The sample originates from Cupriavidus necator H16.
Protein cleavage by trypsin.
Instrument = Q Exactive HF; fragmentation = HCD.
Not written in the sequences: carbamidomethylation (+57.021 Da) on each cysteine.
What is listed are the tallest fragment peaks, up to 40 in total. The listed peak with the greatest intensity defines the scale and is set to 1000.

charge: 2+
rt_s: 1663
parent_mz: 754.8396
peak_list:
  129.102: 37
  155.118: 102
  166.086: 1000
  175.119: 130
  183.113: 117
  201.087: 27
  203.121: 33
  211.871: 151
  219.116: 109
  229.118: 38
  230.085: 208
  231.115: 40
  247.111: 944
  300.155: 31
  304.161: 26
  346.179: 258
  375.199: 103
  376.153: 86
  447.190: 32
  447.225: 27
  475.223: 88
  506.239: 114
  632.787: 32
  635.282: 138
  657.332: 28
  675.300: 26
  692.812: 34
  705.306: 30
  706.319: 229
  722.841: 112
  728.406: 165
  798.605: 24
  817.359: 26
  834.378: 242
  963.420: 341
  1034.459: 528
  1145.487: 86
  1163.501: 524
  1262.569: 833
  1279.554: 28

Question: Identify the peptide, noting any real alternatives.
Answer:
1) VM[+15.9949]VEAEQAEMAER, confident

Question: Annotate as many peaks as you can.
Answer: 175.119 is y(1), 304.161 is y(2), 375.199 is y(3), 506.239 is y(4), 635.282 is y(5), 706.319 is y(6), 834.378 is y(7), 963.420 is y(8), 1034.459 is y(9), 1163.501 is y(10), 1262.569 is y(11), 705.306 is y(12)^2+, 247.111 is b(2), 346.179 is b(3), 475.223 is b(4), 675.300 is b(6), 817.359 is y(7)-NH3, 1145.487 is y(10)-H2O, 183.113 is b(2)-CH4SO, 219.116 is a(2), 447.225 is a(4), 722.841 is prec-CH4SO^2+, 201.087 is internal EA, 229.118 is internal VE, 300.155 is internal VEA, 376.153 is internal M[+15.9949]VE, 447.190 is internal M[+15.9949]VEA

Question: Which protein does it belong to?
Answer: Phosphoglucosamine mutase (glmM, Q0K8Y7), residues 424 to 436.